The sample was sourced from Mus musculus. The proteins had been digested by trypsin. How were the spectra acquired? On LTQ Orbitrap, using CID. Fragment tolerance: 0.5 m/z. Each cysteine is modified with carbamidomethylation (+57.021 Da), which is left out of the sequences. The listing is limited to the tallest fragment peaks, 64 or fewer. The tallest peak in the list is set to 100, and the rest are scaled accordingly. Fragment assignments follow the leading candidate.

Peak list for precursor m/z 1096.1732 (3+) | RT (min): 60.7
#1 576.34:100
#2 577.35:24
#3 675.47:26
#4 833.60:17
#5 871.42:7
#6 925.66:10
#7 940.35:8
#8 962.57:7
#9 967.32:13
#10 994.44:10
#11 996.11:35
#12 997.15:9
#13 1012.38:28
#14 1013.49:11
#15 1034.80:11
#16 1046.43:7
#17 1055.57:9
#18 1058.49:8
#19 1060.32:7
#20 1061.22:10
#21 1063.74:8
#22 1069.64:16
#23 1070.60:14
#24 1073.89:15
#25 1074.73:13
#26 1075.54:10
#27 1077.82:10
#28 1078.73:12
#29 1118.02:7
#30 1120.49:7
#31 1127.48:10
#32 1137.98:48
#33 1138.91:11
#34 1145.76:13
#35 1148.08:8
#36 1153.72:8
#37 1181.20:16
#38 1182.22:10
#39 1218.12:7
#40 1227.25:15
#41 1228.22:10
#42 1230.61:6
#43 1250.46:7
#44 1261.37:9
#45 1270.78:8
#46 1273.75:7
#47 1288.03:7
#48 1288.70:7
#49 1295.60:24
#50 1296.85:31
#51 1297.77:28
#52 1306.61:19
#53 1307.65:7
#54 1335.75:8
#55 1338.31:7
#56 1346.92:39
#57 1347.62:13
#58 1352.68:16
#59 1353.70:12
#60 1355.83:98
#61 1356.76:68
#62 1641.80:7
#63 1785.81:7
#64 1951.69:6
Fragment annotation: {"y6": 576.34, "y7 +V": 675.47, "y9 +SA": 833.60, "y10 +E": 962.57, "y12 +SA": 1120.49, "y14 +SQ": 1335.75, "y21++": 996.11, "y24++ +GPE": 1137.98, "y25++ +S": 1181.20, "b9": 1012.38, "b10 +G": 1069.64, "b12 +PE": 1295.60, "b13 +G": 1352.68, "b18++": 940.35, "b22++": 1127.48, "b24++ +AE": 1227.25, "b25++ +S": 1270.78, "b27++ +AV": 1355.83, "y13-H2O": 1230.61, "b9-H2O": 994.44, "b22-H2O++": 1118.02, "b23-H2O++": 1153.72, "b24-H2O++": 1218.12, "b27-H2O++": 1346.92, "y6 M+1": 577.35, "b9 M+1": 1013.49, "b13 M+1": 1353.70}
Best match: FPTSTYDLSGPEGPGPFEASQSAESAVPASSSK picked at isotope +1, probability 0.85
PTMs: none; Elemental formula: C143H213N35O54; Calculated mass: 3284.4997 Da; Matched intensity: 57%; Backbone bonds with an ion: 14 of 32; Organism: Mus musculus; Measured neutral mass: 3285.498 Da (M+1 peak)